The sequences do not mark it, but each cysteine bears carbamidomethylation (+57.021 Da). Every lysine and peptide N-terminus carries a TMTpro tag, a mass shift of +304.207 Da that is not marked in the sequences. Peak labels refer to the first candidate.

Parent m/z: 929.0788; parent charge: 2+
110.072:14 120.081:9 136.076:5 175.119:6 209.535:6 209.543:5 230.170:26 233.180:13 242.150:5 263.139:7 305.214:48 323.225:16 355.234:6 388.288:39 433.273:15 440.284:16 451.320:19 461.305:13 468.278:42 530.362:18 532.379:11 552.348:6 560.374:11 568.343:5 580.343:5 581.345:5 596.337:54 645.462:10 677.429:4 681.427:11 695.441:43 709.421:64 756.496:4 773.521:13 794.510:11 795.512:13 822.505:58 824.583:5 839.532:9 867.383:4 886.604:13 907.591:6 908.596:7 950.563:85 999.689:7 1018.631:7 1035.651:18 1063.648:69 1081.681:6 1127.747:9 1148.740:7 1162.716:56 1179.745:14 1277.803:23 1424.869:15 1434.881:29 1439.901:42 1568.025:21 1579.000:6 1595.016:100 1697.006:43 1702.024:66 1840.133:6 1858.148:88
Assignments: 263.139 [y2], 695.441 [y3], 794.510 [y4], 907.591 [y5], 1035.651 [y6], 1148.740 [y7], 468.278 [b1], 596.337 [b2], 709.421 [b3], 822.505 [b4], 950.563 [b5], 1063.648 [b6], 1162.716 [b7], 1595.016 [b8], 677.429 [y3-H2O], 1018.631 [y6-NH3], 440.284 [a1], 568.343 [a2], 681.427 [a3], 242.150 [internal QL], 355.234 [internal QLL], 530.362 [internal KP], 532.379 [internal VK], 645.462 [internal LVK], 773.521 [internal QLVK], 120.081 [immonium F], 136.076 [immonium Y], 305.214 [cleaved tag], 908.596 [y5 M+1]
Top hit: YQLLQLVKPF 0.99
Modifications: only the fixed ones
Elemental formula: C78[13C]14H147N15[15N]4O20
Precursor mass error: +0.5 ppm
Cleavages seen: 8 of 9
Precursor neutral mass: 1856.143 Da
Termini: one end was not made by the enzyme

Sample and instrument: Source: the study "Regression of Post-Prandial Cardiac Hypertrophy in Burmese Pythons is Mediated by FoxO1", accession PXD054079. The sample under study is from Python bivittatus. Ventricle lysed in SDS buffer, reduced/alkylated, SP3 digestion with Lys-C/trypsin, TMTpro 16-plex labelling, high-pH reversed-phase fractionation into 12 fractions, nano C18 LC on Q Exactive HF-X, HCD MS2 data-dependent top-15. Experimental condition: material: heart ventricle tissue; mixed: pooled feeding timepoints (TMT multiplex). Enzyme used for proteolysis: trypsin. Spectra were acquired on Q Exactive HF-X. Charge deconvolution was applied to those fragments whose charge was readable.